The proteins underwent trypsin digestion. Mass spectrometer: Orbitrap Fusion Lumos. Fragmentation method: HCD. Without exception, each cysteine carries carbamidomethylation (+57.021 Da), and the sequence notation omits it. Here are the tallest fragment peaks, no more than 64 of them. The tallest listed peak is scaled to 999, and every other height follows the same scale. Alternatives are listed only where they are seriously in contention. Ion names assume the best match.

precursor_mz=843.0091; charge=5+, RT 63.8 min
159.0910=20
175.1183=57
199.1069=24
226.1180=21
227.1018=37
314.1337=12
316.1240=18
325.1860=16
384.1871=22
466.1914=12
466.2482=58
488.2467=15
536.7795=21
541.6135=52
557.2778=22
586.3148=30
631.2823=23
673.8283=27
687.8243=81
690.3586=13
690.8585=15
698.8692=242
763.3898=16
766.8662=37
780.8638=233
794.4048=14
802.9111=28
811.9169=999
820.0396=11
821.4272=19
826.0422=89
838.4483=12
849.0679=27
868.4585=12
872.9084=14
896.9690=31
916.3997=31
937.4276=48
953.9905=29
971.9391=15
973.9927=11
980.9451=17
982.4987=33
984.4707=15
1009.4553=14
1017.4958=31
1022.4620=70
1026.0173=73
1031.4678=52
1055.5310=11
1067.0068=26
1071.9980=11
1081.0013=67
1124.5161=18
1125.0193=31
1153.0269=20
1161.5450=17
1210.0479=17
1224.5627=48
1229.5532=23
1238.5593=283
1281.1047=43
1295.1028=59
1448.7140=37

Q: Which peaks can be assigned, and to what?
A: y1 at 175.1183, y4 at 488.2467, y7 at 838.4483, y9^2+ at 536.7795, y10^2+ at 586.3148, y12^2+ at 698.8692, y12^3+ at 466.2482, y13^2+ at 763.3898, y14^2+ at 811.9169, y14^3+ at 541.6135, y15^2+ at 868.4585, y16^2+ at 896.9690, y17^2+ at 953.9905, y18^2+ at 982.4987, y19^2+ at 1026.0173, b4 at 557.2778, b11^2+ at 631.2823, b12^2+ at 687.8243, b13^2+ at 780.8638, b15^2+ at 872.9084, b16^2+ at 937.4276, b17^2+ at 980.9451, b18^2+ at 1031.4678, b19^2+ at 1081.0013, b20^2+ at 1124.5161, b21^2+ at 1153.0269, b22^2+ at 1210.0479, b23^2+ at 1238.5593, b23^3+ at 826.0422, b24^2+ at 1295.1028, y7-17 at 821.4272, y9-17 at 1055.5310, y12-17^2+ at 690.3586, y14-18^2+ at 802.9111, y18-17^2+ at 973.9927, y19-17^2+ at 1017.4958, b17-18^2+ at 971.9391, b18-18^2+ at 1022.4620, b19-18^2+ at 1071.9980, b23-18^2+ at 1229.5532, internal PT at 199.1069, internal PQ at 226.1180, internal PE at 227.1018, internal PSE at 314.1337, internal SGNG at 316.1240, internal PQV at 325.1860, imm(W) at 159.0910, y12-17^2+ iso1 at 690.8585, b20^2+ iso1 at 1125.0193

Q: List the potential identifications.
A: RREDALSSEGCLWPSESTVSGNGIPEPQVYAPPRPTDR
ID confidence: confident, 99%

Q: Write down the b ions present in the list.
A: b4, b11, b12, b13, b15, b16, b17, b18, b19, b20, b21, b22, b23 and b24.

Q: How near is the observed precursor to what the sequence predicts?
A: We calculate m/z 843.0100, so the error is -1.1 ppm.

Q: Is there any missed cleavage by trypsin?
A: The number of missed sites is 2: after R1 and R2.